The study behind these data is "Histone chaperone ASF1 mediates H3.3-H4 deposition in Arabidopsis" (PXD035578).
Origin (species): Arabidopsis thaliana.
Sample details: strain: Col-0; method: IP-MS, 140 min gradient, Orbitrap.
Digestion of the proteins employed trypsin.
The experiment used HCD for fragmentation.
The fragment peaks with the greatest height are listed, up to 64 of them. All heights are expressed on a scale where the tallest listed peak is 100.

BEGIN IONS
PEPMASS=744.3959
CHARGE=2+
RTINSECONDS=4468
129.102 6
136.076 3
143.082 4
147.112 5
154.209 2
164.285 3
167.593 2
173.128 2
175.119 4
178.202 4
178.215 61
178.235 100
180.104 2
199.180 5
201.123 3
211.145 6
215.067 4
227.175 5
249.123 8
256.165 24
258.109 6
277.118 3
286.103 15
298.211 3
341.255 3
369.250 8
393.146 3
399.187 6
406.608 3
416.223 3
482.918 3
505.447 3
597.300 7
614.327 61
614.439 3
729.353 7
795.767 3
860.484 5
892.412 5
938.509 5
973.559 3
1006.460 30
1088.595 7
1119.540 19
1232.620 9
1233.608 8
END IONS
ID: AAILINYDPTGPSR
Est. probability: 99%
Modified residues: none; Precursor mass error: -0.5 ppm; Matched intensity: 39%; Backbone bonds with an ion: 9 of 13; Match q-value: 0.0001
Assigned peaks: 136.08 = Imm-Y | 143.08 = b2 | 175.12 = y1 | 256.17 = b3 | 298.21 = AIL internal | 341.26 = a4 | 369.25 = b4 | 416.22 = y4 | 597.30 = y6-17 | 614.33 = y6 | 729.35 = y7 | 892.41 = y8 | 1006.46 = y9 | 1119.54 = y10 | 1232.62 = y11